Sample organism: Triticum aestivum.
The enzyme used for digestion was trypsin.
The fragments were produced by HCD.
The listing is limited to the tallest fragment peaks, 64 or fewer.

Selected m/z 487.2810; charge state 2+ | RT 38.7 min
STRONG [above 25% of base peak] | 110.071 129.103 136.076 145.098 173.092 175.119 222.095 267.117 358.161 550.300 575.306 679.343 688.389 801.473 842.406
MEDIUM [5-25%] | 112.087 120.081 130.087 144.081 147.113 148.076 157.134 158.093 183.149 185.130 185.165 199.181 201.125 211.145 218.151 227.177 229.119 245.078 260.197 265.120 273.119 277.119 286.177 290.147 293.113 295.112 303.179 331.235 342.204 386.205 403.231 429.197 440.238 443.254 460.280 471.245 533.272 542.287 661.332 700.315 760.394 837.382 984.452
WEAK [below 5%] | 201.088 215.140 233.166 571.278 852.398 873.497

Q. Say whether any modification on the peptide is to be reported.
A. No modification to report.

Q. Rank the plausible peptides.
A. TALIDEIAK
How sure: 0.99

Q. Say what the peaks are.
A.
147.113 → y1
218.151 → y2
331.235 → y3
460.280 → y4
575.306 → y5
688.389 → y6
801.473 → y7
173.092 → b2
286.177 → b3
129.103 → y1-H2O
130.087 → y1-NH3
201.125 → y2-NH3
443.254 → y4-NH3
145.098 → a2
342.204 → int(LID)
358.161 → int(IDE)
429.197 → int(DEIA)
471.245 → int(LIDE)

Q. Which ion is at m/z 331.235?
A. You are looking at y3 at m/z 331.235, which corresponds to the last 3 residues (IAK), charge 1+.

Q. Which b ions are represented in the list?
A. b2 and b3.